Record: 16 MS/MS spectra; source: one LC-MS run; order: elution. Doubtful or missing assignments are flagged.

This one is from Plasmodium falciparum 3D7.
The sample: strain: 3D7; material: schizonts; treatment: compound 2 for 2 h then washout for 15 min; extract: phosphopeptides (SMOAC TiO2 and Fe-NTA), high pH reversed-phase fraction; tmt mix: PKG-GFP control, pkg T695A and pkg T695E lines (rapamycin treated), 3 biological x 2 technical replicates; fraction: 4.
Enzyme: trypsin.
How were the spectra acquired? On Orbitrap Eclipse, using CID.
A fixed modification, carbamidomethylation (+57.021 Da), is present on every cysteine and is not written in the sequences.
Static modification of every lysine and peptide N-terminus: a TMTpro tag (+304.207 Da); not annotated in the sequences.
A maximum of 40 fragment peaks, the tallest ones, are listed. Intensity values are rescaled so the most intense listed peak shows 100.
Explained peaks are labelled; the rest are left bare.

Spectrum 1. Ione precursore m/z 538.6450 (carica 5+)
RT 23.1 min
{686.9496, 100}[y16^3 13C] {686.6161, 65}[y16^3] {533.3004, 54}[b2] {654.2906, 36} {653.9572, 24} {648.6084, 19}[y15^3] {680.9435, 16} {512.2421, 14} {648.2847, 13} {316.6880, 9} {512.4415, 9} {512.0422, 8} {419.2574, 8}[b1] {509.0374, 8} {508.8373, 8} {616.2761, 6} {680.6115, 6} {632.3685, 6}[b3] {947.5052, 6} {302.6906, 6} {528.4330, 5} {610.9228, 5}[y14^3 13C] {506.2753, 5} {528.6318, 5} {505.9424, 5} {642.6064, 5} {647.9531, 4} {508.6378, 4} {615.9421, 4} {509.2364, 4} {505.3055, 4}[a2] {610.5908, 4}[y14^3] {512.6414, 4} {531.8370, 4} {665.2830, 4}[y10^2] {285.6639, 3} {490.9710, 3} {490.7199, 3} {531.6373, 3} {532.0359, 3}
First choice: NNVNNSEHM[Oxidation]REHSNHT[Phospho]VNR, toss-up or NNVNNSEHM[Oxidation]REHS[Phospho]NHTVNR, long shot or NNVNNS[Phospho]EHM[Oxidation]REHSNHTVNR, long shot

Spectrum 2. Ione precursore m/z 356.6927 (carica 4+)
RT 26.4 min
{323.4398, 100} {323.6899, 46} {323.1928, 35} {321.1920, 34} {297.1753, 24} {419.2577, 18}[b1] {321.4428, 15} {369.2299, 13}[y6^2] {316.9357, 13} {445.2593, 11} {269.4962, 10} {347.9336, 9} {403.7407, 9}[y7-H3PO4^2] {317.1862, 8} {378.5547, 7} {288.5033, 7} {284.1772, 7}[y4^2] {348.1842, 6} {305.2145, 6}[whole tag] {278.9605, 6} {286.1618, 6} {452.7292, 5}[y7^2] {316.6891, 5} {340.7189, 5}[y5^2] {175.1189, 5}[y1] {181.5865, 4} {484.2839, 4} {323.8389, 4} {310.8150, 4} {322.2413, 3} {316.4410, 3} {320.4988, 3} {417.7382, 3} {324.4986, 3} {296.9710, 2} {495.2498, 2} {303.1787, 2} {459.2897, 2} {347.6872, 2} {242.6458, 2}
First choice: NTS[Phospho]GLVHRR, very likely

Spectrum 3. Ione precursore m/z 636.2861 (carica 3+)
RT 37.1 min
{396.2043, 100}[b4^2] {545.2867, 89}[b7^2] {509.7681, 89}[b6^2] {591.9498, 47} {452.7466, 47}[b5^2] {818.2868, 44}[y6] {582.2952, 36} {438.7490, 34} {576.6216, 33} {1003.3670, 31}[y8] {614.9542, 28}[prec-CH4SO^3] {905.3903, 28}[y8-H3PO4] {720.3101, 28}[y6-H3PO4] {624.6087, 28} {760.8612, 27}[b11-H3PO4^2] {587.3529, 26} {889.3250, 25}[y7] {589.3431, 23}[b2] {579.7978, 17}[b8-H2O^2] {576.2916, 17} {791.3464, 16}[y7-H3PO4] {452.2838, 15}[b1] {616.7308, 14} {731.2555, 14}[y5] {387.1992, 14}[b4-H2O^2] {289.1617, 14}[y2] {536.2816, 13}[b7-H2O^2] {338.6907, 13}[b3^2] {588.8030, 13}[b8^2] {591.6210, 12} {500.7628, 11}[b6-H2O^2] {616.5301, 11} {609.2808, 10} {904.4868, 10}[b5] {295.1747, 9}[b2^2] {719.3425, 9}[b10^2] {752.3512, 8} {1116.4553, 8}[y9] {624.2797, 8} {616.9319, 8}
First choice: FHSDINASNM[Oxidation]T[Phospho]NR, near certain

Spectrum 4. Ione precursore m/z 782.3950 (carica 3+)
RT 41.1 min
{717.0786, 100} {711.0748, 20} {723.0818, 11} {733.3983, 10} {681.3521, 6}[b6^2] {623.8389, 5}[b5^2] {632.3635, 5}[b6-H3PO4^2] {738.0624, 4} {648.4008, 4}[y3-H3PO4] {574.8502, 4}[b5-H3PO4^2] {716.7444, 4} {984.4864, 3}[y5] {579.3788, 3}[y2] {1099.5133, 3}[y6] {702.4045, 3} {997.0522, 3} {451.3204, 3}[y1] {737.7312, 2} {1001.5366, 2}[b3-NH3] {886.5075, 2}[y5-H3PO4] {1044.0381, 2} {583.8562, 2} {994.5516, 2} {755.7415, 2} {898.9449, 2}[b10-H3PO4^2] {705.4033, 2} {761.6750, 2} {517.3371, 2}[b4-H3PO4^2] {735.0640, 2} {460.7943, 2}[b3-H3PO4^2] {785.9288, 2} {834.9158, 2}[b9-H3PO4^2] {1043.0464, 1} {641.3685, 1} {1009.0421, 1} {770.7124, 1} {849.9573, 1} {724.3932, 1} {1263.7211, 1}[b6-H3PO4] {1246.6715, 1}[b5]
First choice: KNS[Phospho]IDDTHS[Phospho]QK, very likely or KNS[Phospho]IDDT[Phospho]HSQK, long shot

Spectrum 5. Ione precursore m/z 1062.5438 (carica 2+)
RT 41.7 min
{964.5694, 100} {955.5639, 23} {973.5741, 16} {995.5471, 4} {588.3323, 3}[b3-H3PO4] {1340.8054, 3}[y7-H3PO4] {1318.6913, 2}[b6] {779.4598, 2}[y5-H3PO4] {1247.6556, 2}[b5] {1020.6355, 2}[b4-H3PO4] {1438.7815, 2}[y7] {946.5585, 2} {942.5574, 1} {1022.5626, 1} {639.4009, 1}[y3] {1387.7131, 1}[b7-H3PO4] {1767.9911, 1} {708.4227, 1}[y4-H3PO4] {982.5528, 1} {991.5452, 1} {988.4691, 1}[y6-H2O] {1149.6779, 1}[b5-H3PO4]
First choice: EAT[Phospho]KEAS[Phospho]TSK, very likely

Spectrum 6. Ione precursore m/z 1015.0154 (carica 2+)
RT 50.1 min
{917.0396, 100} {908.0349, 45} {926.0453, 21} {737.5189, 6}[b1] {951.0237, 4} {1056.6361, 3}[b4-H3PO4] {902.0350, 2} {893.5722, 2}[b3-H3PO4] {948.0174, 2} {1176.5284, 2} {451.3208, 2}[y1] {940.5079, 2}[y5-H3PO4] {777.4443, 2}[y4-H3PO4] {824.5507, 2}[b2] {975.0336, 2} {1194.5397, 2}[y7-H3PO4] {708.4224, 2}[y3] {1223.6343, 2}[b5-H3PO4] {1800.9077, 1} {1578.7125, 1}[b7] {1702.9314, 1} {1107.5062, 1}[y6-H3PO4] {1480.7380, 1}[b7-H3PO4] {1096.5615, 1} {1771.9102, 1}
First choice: KSS[Phospho]YS[Phospho]QEK, very likely

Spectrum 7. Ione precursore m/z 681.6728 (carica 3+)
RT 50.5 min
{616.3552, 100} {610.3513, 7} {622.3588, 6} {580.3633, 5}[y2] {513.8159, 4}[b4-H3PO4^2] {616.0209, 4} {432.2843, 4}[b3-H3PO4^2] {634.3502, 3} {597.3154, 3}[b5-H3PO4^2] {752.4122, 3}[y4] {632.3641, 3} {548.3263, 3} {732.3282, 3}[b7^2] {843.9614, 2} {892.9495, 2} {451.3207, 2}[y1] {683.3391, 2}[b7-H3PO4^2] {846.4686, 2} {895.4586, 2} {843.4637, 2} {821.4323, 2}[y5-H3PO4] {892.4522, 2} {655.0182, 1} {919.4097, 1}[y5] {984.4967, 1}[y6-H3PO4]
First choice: GKS[Phospho]YS[Phospho]GDEK, near certain

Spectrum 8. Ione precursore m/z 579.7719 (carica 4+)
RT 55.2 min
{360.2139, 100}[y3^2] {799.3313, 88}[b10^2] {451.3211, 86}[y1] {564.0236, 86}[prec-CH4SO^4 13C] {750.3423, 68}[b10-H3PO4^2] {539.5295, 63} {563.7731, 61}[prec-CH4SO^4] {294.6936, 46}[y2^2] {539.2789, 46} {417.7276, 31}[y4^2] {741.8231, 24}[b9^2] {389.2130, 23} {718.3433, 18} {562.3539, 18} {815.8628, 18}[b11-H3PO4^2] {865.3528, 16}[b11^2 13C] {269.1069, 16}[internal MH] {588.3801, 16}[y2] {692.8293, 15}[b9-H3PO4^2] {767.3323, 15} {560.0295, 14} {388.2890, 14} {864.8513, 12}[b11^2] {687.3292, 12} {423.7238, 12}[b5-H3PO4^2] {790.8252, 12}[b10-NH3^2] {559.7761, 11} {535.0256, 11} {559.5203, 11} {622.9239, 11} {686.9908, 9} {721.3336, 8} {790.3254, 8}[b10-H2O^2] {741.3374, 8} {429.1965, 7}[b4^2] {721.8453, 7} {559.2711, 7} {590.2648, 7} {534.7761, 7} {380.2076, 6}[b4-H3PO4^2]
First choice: NRS[Phospho]DSM[Oxidation]YLDDMHK, toss-up or NRSDS[Phospho]M[Oxidation]YLDDMHK, toss-up

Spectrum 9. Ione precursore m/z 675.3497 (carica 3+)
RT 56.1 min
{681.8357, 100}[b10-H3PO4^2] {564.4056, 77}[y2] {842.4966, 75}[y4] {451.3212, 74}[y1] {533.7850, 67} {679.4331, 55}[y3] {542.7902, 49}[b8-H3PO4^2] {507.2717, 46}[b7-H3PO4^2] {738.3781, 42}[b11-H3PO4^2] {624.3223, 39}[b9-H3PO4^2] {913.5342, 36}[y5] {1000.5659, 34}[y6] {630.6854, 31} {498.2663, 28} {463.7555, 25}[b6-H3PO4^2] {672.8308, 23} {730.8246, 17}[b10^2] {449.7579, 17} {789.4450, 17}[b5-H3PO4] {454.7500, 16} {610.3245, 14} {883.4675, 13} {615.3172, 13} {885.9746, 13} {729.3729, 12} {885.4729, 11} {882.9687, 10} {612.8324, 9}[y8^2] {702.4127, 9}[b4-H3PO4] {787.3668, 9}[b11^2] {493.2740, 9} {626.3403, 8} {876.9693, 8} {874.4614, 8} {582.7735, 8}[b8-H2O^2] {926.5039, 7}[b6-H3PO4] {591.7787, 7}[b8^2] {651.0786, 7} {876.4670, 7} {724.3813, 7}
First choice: T[Phospho]QVSSHSAYDLK, likely or TQVS[Phospho]SHSAYDLK, long shot

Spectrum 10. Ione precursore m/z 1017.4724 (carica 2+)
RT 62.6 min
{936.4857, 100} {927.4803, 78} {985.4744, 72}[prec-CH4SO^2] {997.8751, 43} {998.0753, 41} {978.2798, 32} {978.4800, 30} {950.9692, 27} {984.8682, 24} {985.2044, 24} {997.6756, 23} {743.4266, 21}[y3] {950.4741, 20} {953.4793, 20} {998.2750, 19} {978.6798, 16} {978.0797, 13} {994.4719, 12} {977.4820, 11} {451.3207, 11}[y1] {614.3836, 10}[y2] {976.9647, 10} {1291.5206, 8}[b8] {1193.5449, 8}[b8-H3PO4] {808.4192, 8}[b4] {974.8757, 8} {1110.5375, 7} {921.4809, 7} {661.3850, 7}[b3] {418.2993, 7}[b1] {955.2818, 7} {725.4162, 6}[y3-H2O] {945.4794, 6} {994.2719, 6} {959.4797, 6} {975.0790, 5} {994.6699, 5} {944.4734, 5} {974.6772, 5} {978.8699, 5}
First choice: LNEM[Oxidation]S[Phospho]SNDEYK, toss-up or LNEM[Oxidation]SS[Phospho]NDEYK, long shot

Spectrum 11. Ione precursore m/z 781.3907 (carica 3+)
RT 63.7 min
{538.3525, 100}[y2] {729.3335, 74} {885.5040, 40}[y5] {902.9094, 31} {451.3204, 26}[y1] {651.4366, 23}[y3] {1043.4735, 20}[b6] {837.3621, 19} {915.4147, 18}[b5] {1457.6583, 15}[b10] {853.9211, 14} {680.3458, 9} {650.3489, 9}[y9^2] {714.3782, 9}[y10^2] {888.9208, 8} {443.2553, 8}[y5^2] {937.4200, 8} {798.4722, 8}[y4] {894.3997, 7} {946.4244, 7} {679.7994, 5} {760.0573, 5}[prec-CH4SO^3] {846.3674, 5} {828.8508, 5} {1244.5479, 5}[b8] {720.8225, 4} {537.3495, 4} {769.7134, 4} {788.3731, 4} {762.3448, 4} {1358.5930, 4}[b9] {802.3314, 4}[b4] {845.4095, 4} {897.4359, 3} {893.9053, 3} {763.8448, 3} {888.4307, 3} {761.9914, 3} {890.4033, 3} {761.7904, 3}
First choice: S[Phospho]SENIQSNNVSM[Oxidation]ISK, toss-up or SS[Phospho]ENIQSNNVSM[Oxidation]ISK, toss-up

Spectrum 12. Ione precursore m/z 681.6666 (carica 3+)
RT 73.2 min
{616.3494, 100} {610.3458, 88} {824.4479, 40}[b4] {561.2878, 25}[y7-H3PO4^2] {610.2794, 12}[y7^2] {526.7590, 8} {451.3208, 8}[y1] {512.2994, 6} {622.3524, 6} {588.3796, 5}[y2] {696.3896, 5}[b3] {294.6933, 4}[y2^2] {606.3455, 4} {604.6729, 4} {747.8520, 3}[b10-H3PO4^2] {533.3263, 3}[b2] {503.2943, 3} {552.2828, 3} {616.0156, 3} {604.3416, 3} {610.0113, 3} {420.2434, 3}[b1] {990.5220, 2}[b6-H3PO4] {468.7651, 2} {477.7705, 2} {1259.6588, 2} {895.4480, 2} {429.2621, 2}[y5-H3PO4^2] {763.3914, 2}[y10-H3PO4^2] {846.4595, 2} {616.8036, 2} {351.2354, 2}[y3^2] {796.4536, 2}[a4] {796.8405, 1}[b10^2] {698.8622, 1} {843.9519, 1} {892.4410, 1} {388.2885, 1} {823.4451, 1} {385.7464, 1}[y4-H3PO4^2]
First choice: DIYQPS[Phospho]SS[Phospho]LHK, very likely or DIYQPS[Phospho]S[Phospho]SLHK, long shot or DIYQPSS[Phospho]S[Phospho]LHK, long shot

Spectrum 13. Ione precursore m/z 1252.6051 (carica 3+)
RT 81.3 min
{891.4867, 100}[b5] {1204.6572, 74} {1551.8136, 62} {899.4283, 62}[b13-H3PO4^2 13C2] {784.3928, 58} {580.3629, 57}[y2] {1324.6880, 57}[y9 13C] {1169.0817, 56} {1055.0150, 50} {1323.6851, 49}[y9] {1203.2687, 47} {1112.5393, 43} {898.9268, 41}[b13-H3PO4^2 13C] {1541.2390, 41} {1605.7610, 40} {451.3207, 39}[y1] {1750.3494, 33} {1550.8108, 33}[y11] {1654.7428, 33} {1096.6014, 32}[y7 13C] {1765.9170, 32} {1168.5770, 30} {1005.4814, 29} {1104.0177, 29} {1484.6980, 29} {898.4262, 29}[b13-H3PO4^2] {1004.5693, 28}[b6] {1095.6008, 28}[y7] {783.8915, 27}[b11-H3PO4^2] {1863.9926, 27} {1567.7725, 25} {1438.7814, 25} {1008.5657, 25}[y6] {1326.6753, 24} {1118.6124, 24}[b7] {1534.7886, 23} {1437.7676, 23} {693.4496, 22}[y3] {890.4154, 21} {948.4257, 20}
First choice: REVSDLNTYS[Phospho]DNDVNVNINNSSNNIEK, likely or REVSDLNT[Phospho]YSDNDVNVNINNSSNNIEK, long shot

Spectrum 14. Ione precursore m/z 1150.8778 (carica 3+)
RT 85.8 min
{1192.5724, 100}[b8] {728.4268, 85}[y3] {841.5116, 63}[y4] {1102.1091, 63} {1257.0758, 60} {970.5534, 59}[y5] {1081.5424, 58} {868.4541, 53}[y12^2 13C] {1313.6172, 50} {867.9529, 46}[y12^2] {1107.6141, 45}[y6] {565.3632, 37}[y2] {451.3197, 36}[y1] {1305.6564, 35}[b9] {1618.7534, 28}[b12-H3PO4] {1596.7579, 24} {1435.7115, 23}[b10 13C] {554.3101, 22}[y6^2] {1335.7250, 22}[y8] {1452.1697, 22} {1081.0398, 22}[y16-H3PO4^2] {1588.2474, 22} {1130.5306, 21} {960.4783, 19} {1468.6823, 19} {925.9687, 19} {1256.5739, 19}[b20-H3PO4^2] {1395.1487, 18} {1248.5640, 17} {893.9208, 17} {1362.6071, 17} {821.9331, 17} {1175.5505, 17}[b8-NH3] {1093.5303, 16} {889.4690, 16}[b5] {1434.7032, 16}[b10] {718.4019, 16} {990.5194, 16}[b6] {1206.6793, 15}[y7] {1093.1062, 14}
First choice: INENNTSDIES[Phospho]DNGEVEVHEIYNK, near certain

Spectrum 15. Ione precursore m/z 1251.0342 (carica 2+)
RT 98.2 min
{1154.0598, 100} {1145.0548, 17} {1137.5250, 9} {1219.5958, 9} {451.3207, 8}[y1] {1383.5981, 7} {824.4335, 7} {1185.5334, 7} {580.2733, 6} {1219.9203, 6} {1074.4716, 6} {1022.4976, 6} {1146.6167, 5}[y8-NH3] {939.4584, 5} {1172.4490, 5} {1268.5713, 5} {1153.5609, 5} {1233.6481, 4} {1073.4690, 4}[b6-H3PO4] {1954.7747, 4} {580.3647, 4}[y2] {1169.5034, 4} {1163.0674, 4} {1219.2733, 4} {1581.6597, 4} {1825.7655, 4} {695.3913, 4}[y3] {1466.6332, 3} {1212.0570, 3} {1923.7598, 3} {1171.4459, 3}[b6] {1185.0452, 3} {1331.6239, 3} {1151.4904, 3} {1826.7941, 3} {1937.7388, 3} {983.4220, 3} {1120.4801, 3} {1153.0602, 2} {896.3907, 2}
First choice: NYCFS[Phospho]DS[Phospho]PSNGIDEK, toss-up or NYCFS[Phospho]DSPS[Phospho]NGIDEK, long shot

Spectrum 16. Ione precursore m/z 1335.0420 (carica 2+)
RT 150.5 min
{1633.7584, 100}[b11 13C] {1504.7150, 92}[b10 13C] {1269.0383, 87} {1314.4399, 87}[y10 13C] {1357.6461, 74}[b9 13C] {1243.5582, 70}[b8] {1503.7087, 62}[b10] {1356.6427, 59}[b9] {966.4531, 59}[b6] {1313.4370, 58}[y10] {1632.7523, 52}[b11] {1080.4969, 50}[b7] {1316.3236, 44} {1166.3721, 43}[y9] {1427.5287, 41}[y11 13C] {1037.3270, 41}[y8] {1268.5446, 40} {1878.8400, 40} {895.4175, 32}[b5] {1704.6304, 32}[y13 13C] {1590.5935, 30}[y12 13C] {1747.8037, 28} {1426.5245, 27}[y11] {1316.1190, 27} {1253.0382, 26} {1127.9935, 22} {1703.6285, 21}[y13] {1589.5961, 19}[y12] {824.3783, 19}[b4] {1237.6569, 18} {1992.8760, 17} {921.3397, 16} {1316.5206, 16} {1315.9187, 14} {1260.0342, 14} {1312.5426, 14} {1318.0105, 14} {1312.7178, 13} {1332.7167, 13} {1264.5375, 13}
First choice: NEEM[Oxidation]AANYLFENMNDFT[Phospho]SE, toss-up or NEEM[Oxidation]AANYLFENMNDFTS[Phospho]E, toss-up